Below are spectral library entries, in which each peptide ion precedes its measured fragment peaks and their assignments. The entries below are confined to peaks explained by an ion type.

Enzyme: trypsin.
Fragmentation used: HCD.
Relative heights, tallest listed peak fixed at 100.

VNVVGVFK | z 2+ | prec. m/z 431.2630
84.0801 14 imm K-NH3
120.0797 100 imm F
129.1012 39 y1-H2O
147.1119 55 y1
197.0917 18 b2-NH3
214.1179 56 b2
256.1629 17 VVG internal
294.1787 41 y2
450.2743 40 y4
549.3384 40 y5
648.4075 37 y6
762.4482 36 y7
Match confidence: confident, 99%

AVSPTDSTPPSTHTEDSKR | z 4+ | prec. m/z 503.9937
110.0698 4 imm H
143.1158 27 a2
171.1105 24 b2
175.1172 10 y1
258.1429 6 b3
314.1337 9 PTD internal
390.2470 6 y3
401.1652 13 SPTD internal
418.8706 35 y11(3+)
436.7119 5 y7(2+)
487.2276 13 y8(2+)
530.7524 7 y9(2+)
570.2742 15 y10-H2O(2+)
579.2740 51 y10(2+)
585.9520 9 y16(3+)
618.8054 13 y11-H2O(2+)
627.8029 100 y11(2+)
640.2969 9 b7-H2O
735.3659 11 y6
829.8638 8 y15(2+)
872.4236 8 y7
1060.4744 8 y9
1157.5260 8 y10
Match confidence: confident, 99%